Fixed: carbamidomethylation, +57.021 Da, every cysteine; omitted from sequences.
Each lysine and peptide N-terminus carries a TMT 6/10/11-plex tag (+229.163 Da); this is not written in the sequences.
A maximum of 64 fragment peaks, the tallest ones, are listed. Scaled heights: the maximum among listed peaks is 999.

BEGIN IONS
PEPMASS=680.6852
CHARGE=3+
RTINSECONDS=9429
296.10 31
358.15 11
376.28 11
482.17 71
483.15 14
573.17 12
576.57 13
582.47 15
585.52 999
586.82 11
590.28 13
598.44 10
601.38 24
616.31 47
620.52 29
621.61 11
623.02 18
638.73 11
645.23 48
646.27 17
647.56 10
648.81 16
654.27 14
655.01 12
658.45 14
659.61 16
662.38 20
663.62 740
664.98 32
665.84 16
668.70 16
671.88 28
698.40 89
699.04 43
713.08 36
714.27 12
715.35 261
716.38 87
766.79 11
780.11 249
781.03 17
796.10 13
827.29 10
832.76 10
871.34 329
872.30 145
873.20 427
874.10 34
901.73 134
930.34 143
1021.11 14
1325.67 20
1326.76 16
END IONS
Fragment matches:
296.10 → y3 +GGY
482.17 → y4 +W
645.23 → y5 +Y
871.34 → y7 +PE
1325.67 → y9 +PK
663.62 → y9 2+
713.08 → y10 2+ +V
616.31 → b3 +EQE
715.35 → b4 +V
585.52 → b6 2+ +PK
698.40 → b8 2+ +PE
780.11 → b9 2+ +Y
873.20 → b10 2+ +W
901.73 → b11 2+ +G
930.34 → b12 2+ +G
483.15 → y4 isotope
646.27 → y5 isotope
716.38 → b4 isotope
872.30 → y7 isotope
1326.76 → y9 isotope
Candidate: EQEVPKPEYWGGY, 99%
PTMs: only the fixed ones
Calculated monoisotopic mass: 2039.0406 Da
Cleavages seen: 8 of 12
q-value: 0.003
Protein match: Pyridoxine-5'-phosphate oxidase (Pnpo, O88794)
Position in protein: 197-209
Taxon: Rattus norvegicus
Precursor neutral mass: 2039.034 Da
Residues the ladder does not order: E1-E3, P5-K6, P7-E8

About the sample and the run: This sample is of Rattus norvegicus origin. The sample: strain: Han Wistar (RjHan:WI); time: 12 weeks on diet; diet: CDAA and CSAA animals mixed in one TMT plex. Enzymatic digestion was performed using trypsin. Acquisition: CID on Orbitrap Fusion Lumos. Fragments were measured at unit resolution, so match them within 0.5 m/z.